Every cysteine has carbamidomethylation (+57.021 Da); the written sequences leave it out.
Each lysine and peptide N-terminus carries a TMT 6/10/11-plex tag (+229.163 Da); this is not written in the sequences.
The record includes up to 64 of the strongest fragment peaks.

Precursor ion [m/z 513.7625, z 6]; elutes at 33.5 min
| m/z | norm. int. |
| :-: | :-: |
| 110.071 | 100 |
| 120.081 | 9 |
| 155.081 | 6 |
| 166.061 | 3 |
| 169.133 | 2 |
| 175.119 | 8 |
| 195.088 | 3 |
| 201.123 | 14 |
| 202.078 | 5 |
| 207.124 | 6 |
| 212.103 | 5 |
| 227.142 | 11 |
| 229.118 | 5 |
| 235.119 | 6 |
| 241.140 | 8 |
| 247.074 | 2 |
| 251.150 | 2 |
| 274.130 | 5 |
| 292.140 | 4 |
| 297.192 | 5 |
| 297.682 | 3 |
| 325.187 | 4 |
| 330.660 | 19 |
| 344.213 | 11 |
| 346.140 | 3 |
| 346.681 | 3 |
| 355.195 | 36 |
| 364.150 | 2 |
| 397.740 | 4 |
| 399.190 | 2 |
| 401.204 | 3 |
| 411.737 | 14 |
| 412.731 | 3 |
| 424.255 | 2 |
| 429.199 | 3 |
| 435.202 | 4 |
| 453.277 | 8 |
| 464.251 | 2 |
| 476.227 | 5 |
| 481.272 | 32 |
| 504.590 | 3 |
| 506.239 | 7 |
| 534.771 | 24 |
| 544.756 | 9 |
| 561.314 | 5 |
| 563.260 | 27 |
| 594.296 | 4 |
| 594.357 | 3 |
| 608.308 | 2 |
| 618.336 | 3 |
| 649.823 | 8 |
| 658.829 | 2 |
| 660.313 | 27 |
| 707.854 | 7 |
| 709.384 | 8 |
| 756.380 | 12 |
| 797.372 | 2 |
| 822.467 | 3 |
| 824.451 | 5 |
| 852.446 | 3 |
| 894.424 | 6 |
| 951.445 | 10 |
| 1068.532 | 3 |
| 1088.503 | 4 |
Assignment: NHIDLMDFTLHPGGIVHGPHPGAMER, probability 0.99
Mods: only the fixed ones
Bonds covered: 20 of 25
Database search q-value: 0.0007
Neutral mass: 3076.531 Da
Ion assignments: 175.119 (y1), 435.202 (y3), 506.239 (y4), 563.260 (y5), 660.313 (y6), 330.660 (y6²⁺), 797.372 (y7), 399.190 (y7²⁺), 894.424 (y8), 951.445 (y9), 476.227 (y9²⁺), 1088.503 (y10), 544.756 (y10²⁺), 594.296 (y11²⁺), 707.854 (y14²⁺), 756.380 (y15²⁺), 504.590 (y15³⁺), 344.213 (b1), 481.272 (b2), 241.140 (b2²⁺), 594.357 (b3), 297.682 (b3²⁺), 709.384 (b4), 355.195 (b4²⁺), 822.467 (b5), 411.737 (b5²⁺), 1068.532 (b7), 534.771 (b7²⁺), 608.308 (b8²⁺), 658.829 (b9²⁺), 346.681 (b4-NH3²⁺), 649.823 (b9-H2O²⁺), 453.277 (a2), 155.081 (internal-PG), 195.088 (internal-HG), 201.123 (internal-ID-CO), 207.124 (internal-HP-CO), 212.103 (internal-PGG), 229.118 (internal-ID), 235.119 (internal-HP), 247.074 (internal-MD), 251.150 (internal-HI), 292.140 (internal-HPG), 325.187 (internal-PGGI), 346.140 (internal-DFT-H2O), 364.150 (internal-DFT), 424.255 (internal-PGGIV), 429.199 (internal-HGPH), 561.314 (internal-PGGIVH), 110.071 (imm. H), 120.081 (imm. F)

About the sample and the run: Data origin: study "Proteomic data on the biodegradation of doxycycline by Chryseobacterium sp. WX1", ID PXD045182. Sample from Chryseobacterium sp. P567. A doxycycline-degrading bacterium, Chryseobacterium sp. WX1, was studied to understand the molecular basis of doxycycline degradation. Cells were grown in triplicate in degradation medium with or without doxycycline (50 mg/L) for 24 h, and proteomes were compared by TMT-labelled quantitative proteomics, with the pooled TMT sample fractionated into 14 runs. The proteins underwent trypsin digestion. Instrument = Orbitrap Exploris 480; fragmentation = HCD.